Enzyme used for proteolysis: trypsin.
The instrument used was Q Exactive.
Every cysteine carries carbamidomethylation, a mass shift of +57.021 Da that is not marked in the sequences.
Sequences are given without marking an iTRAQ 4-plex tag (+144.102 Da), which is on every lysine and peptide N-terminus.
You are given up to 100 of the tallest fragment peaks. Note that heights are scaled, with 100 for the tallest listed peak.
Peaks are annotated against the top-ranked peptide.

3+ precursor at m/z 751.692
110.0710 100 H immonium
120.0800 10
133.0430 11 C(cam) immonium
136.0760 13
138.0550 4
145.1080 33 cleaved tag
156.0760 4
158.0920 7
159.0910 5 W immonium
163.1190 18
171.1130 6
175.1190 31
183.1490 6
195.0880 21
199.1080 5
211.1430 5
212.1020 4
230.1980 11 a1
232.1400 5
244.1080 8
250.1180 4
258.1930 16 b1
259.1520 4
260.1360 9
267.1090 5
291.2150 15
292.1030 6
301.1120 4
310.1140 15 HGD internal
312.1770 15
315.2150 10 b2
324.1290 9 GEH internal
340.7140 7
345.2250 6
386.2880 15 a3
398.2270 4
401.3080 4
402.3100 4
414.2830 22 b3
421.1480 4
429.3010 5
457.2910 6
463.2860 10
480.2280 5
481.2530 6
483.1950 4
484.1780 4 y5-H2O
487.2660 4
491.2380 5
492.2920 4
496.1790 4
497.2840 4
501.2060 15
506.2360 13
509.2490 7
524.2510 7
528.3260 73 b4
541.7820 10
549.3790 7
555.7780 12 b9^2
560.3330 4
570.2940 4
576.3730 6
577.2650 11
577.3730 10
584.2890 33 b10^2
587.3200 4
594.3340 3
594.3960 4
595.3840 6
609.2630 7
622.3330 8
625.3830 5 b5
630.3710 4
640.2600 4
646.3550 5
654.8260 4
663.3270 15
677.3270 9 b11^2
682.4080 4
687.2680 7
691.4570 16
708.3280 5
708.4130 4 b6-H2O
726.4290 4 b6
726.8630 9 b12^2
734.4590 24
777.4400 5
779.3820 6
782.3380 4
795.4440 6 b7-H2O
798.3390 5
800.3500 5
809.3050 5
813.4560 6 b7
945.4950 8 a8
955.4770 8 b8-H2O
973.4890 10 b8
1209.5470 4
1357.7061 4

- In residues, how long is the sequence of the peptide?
  A total of 20 residues.

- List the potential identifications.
  LGVNPTSCHGWVLGEHGDSS
Conf.: 90%